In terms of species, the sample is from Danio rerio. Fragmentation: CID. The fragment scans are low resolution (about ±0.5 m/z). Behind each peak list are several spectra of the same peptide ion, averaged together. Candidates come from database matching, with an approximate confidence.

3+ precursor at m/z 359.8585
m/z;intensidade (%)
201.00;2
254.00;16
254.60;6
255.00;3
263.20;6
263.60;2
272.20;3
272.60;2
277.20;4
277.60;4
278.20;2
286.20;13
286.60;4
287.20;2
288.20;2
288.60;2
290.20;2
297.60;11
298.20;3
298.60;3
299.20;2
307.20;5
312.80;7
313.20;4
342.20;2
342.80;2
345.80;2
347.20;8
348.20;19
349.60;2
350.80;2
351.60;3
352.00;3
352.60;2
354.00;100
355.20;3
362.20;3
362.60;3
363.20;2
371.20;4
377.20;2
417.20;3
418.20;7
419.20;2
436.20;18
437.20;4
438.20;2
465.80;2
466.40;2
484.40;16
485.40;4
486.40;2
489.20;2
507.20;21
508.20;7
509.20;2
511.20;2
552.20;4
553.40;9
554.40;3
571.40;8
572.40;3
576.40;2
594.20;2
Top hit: KLELSAEC(+57.02)K, near certain, 99%
Modified residues: carbamidomethylation on C8 | Chemical formula: C45H80N12O16S | Calculated mass: 1076.5536 Da | Residues whose order the peaks leave open: K1-E3, C8-K9
Marked peaks: [(254.00, "y4++"), (286.20, "b5++"), (297.60, "y5++"), (307.20, "y2+"), (371.20, "b3+"), (436.20, "y3+"), (437.20, "y3+ iso1"), (484.40, "b4+"), (485.40, "b4+ iso1"), (507.20, "y4+"), (508.20, "y4+ iso1"), (553.40, "b5-H2O+"), (554.40, "b5-H2O+ iso1"), (571.40, "b5+"), (572.40, "b5+ iso1")]